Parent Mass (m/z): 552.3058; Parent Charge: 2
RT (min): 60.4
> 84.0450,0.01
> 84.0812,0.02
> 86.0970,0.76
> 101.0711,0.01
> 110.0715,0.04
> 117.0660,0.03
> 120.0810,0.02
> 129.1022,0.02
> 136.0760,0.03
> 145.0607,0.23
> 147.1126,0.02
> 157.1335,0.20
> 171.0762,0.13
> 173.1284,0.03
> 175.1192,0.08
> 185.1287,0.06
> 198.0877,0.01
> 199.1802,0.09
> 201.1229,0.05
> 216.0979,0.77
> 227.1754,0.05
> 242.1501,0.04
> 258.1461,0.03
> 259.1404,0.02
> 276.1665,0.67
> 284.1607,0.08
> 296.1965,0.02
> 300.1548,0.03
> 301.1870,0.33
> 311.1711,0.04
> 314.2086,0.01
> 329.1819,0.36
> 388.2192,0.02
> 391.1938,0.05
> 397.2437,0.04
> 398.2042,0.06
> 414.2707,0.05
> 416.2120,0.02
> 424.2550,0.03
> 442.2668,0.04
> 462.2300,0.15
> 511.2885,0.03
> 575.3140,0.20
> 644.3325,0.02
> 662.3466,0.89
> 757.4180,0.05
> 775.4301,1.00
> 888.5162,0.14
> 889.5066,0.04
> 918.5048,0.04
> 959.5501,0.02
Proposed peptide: VTQISIADTR, probability 40%; else VTQISIDATR, probability 35%
Precursor neutral mass: 1102.597 Da
Ions assigned, taking the likeliest candidate:
84.0450 → imm(Q-NH3)
86.0970 → imm(L/I)
101.0711 → imm(Q)
157.1335 → int. IA-CO
173.1284 → a_2
175.1192 → y_1
185.1287 → int. IA
201.1229 → b_2
242.1501 → int. QI
259.1404 → y_2-NH3
276.1665 → y_2
296.1965 → int. ISI-H2O
300.1548 → int. IAD
301.1870 → a_3
311.1711 → b_3-H2O
314.2086 → int. ISI
329.1819 → b_3
388.2192 → y_7++
391.1938 → y_3
414.2707 → a_4
424.2550 → b_4-H2O
442.2668 → b_4
462.2300 → y_4
511.2885 → b_5-H2O
575.3140 → y_5
644.3325 → y_6-H2O
662.3466 → y_6
757.4180 → y_7-H2O
775.4301 → y_7

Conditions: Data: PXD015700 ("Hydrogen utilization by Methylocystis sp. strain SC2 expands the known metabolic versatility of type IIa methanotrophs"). Organism: Methylocystis hydrogenophila. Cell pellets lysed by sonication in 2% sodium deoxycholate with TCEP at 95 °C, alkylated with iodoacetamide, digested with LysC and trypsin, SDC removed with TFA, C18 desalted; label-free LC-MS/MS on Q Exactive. The sample was digested using trypsin. Measurements were performed with Q Exactive as the instrument.